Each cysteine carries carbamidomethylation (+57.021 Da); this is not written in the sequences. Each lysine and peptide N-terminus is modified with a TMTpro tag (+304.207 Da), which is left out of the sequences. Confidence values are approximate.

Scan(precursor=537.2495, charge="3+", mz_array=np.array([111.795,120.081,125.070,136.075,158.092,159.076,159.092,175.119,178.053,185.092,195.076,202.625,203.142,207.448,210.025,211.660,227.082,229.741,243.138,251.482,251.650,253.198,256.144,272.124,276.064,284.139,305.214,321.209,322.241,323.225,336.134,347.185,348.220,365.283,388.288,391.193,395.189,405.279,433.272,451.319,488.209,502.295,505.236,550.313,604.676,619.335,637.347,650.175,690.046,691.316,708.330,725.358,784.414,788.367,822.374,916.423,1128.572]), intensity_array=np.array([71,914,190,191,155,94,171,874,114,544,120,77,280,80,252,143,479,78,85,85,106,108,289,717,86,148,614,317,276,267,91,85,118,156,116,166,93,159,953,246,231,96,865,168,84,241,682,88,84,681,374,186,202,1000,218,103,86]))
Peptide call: QCDNPWNTDR (99%)
Monoisotopic mass: 1608.7275 Da | Intensity explained: 42% | Cleavages seen: 7 of 9 | Organism: Rattus norvegicus | Precursor neutral mass: 1608.727 Da | Order taken from the database: C2-D3, T8-D9
Peak identities:
m/z 788.367: y6
m/z 433.272: b1
m/z 175.119: y1
m/z 505.236: y4
m/z 691.316: y5
m/z 305.214: tag ion
m/z 708.330: b3
m/z 488.209: y4-NH3
m/z 822.374: b4
m/z 159.092: Imm-W
m/z 391.193: y3
m/z 405.279: a1
m/z 158.092: y1-NH3

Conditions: Origin (species): Rattus norvegicus. The proteins were cleaved with trypsin. MS used: Orbitrap Exploris 480. Fragment peaks have been charge-reduced to 1+ wherever their charge could be determined.